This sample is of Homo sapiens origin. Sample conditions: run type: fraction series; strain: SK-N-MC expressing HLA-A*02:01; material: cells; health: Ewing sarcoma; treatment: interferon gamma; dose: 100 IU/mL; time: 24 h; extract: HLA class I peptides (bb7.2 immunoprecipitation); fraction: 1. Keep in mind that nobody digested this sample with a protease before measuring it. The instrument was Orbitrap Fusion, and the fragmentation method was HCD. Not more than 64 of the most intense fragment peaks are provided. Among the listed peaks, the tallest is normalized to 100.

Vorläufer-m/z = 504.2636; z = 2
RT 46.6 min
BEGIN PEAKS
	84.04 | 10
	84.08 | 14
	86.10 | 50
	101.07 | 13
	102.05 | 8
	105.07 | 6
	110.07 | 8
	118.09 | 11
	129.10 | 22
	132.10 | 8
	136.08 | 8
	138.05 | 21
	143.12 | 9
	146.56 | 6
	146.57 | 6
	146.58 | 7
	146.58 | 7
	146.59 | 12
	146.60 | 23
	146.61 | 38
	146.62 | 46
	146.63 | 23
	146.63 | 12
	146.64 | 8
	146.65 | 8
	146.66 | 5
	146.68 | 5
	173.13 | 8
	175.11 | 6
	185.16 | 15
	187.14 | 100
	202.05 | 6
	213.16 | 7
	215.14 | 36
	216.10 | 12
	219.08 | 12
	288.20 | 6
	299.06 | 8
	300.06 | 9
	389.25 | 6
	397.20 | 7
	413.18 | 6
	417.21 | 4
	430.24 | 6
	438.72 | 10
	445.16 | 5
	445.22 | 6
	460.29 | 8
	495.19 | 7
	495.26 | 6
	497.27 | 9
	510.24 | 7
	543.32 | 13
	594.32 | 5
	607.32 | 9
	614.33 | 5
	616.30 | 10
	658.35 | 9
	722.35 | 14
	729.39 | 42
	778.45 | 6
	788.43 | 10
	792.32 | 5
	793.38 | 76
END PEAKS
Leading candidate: TLADM[Oxidation]ATRL [0.99]
Mods: oxidation on M5
Formula: C41H74N12O15S
Theoretical neutral mass: 1006.5117 Da
Share of listed intensity explained: 44%
Backbone bonds with an ion: 7 of 8
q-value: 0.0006
Source protein: Isobutyryl-CoA dehydrogenase, mitochondrial (ACAD8, Q9UKU7)
Location: 318-326
Species: Homo sapiens
Precursor neutral mass: 1006.513 Da
Residues whose order the peaks leave open: T1-L2
Interpreted peaks:
| m/z | ion |
|---|---|
| 86.10 | L/I immonium |
| 132.10 | y1 |
| 187.14 | a2 |
| 215.14 | b2 |
| 288.20 | y2 |
| 389.25 | y3 |
| 397.20 | y7++ |
| 438.72 | b8++ |
| 460.29 | y4 |
| 495.26 | p-H2O++ |
| 543.32 | y5-CH4SO |
| 607.32 | y5 |
| 658.35 | y6-CH4SO |
| 722.35 | y6 |
| 729.39 | y7-CH4SO |
| 793.38 | y7 |